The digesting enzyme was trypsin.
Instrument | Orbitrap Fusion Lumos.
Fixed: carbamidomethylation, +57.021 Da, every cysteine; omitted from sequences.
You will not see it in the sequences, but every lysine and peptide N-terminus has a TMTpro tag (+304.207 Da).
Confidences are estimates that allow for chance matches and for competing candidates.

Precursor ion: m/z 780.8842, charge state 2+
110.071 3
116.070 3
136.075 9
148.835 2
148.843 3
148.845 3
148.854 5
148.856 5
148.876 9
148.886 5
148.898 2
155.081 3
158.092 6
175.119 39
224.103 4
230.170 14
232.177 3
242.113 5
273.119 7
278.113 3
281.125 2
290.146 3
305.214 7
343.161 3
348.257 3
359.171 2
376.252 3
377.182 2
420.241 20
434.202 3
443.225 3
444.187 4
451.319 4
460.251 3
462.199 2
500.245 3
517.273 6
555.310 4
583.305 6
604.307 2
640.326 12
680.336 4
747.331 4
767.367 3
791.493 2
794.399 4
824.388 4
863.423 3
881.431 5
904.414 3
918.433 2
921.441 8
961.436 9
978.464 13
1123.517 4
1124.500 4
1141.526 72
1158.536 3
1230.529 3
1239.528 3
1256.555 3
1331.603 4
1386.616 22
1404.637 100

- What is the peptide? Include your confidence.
  DYGPGSYGGLDR
Estimated confidence: 0.99
Alternative assignments: nothing close

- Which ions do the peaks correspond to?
  1141.526 y11
175.119 y1
420.241 b1
978.464 y10
640.326 b3
136.075 immonium Y
961.436 y10-NH3
921.441 y9
305.214 cleaved tag
273.119 y2-NH3
517.273 y5
583.305 b2
158.092 y1-NH3
881.431 b6
242.113 int. PGS
555.310 a2
1123.517 y11-H2O
1124.500 y11-NH3
224.103 int. PGS-H2O
680.336 y6
794.399 b5
824.388 y8
500.245 y5-NH3
460.251 y4
278.113 int. YGG
767.367 y7
155.081 int. GP
863.423 b6-H2O
1158.536 b9
443.225 y4-NH3
290.146 y2
343.161 int. GGLD
904.414 y9-NH3
462.199 int. PGSYG

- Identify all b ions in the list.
  b1, b2, b3, b5, b6 and b9.

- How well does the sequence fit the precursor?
  Calculation gives m/z 780.8843, hence an error of -0.1 ppm.

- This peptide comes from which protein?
  DBIRD complex subunit ZNF326 (Znf326, O88291), residues 25 to 36 (other genes whose proteins hold it: 1).